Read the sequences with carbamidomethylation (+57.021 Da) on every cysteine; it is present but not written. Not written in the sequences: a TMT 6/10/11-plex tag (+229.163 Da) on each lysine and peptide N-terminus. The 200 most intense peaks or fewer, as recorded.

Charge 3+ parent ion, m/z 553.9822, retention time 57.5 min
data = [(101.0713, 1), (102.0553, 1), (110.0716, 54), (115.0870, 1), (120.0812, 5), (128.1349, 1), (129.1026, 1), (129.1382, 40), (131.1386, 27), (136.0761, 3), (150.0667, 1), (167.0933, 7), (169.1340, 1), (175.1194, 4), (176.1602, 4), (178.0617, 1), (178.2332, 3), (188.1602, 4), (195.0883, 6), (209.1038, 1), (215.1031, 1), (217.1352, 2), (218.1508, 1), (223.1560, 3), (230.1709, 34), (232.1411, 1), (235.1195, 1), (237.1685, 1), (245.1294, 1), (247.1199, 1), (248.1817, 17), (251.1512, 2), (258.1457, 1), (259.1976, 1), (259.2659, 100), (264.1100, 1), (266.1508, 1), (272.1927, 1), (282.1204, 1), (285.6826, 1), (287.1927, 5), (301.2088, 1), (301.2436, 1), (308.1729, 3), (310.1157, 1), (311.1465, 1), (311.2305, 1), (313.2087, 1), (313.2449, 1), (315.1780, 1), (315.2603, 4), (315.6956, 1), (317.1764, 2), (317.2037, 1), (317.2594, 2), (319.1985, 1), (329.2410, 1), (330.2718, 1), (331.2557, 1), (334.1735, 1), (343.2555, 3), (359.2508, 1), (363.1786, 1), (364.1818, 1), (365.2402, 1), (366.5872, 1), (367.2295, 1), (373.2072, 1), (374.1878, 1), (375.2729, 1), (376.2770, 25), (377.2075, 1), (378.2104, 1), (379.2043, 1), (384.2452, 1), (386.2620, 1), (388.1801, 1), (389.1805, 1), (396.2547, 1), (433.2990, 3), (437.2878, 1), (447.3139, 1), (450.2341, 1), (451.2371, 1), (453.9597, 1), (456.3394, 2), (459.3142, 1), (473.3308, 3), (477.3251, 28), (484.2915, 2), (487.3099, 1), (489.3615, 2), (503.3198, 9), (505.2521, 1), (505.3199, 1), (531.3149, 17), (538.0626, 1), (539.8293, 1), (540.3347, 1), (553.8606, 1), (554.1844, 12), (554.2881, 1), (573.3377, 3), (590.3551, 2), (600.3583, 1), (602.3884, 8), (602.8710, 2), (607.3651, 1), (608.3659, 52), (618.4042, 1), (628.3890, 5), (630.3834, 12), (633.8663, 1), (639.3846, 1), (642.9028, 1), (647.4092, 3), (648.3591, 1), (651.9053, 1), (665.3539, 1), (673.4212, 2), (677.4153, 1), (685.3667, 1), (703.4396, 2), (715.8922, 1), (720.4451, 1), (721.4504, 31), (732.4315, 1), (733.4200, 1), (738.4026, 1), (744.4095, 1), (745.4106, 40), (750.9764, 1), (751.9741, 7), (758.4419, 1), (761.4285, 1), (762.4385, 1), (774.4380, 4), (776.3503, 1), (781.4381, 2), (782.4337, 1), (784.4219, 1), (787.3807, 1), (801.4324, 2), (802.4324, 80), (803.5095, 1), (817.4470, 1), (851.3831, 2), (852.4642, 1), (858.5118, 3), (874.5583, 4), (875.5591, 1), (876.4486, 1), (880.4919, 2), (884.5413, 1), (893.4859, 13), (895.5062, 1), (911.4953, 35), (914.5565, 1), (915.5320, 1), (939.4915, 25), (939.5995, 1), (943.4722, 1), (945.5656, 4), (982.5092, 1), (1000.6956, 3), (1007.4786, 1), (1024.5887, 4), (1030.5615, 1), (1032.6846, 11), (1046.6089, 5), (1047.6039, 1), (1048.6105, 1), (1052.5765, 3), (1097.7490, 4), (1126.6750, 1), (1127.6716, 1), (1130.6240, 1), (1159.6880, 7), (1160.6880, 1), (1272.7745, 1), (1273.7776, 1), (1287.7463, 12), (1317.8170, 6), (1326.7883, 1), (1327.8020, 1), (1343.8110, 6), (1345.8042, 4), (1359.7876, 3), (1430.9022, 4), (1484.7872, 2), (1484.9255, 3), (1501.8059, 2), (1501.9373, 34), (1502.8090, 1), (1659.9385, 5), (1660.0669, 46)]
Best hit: GPFVDGHLMTK, 99%
Modifications: only the fixed ones | Theoretical neutral mass: 1658.9220 Da | Share of listed intensity explained: 56% | Backbone bonds with an ion: 10 of 10 | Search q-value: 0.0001 | From protein: Small ribosomal subunit protein uS19 (rpsS, P21476) | Organism: Bacillus subtilis | Neutral mass: 1658.925 Da
Ions assigned: 802.4324 b6+; 110.0716 imm H; 608.3659 y3+; 745.4106 b5+; 129.1382 reporter; 911.4953 a7+; 230.1709 tag ion; 721.4504 y4+; 477.3251 y2+; 131.1386 reporter; 939.4915 b7+; 376.2770 y1+; 531.3149 b3+; 630.3834 b4+; 503.3198 a3+; 602.3884 a4+; 167.0933 GH-CO internal; 195.0883 GH internal; 287.1927 b1+; 1659.9385 precursor+; 120.0812 imm F; 774.4380 a6+; 858.5118 y5+; 308.1729 GHL internal; 1052.5765 b8+; 223.1560 HL-CO internal; 251.1512 HL internal; 590.3551 y3-H2O+; 703.4396 y4-H2O+; 217.1352 PF-CO internal; 915.5320 y6+; 1030.5615 y7+; 310.1157 DGH internal; 459.3142 y2-H2O+; 384.2452 b2+; 215.1031 VD internal; 245.1294 PF internal; 128.1349 reporter; 784.4219 b6-H2O+; 259.1976 a1+; 359.2508 y1-NH3+

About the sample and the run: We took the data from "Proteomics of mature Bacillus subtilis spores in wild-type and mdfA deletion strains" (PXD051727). Source organism: Bacillus subtilis PY79. The sample: strain: PY79; material: mature spores; extract: high pH reversed-phase peptide fraction; fraction: 6. The protease used was trypsin. Instrument of acquisition: Orbitrap Fusion.